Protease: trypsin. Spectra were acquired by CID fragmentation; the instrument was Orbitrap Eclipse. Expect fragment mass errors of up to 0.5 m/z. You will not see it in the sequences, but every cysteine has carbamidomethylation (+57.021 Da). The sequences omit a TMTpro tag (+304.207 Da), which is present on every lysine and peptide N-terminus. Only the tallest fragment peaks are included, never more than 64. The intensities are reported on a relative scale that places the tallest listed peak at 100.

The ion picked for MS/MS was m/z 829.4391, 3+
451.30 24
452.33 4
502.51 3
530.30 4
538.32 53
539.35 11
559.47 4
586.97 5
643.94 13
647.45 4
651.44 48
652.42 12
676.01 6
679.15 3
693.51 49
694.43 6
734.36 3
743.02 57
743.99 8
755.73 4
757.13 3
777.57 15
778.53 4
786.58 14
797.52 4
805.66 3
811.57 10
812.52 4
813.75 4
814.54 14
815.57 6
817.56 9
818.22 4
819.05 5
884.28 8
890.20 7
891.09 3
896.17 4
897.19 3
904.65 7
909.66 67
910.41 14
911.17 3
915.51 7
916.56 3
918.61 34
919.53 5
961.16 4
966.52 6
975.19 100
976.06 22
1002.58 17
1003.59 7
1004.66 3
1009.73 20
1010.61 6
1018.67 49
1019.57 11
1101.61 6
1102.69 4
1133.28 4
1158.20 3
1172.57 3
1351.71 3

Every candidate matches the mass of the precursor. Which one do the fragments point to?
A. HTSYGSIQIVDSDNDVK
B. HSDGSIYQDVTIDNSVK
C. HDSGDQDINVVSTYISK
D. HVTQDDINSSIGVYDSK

C, peptide HDSGDQDINVVSTYISK.

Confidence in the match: 99%
Labelled peaks: 451.30: y1 | 538.32: y2 | 651.44: y3 | 814.54: y4 | 915.51: y5 | 1002.58: y6 | 1101.61: y7 | 530.30: b7(2+) | 1172.57: b8 | 586.97: b8(2+) | 643.94: b9(2+) | 693.51: b10(2+) | 743.02: b11(2+) | 786.58: b12(2+) | 918.61: b14(2+) | 975.19: b15(2+) | 1018.67: b16(2+) | 777.57: b12-H2O(2+) | 909.66: b14-H2O(2+) | 1009.73: b16-H2O(2+) | 452.33: y1 M+1 | 539.35: y2 M+1 | 652.42: y3 M+1 | 815.57: y4 M+1 | 916.56: y5 M+1 | 1003.59: y6 M+1 | 1102.69: y7 M+1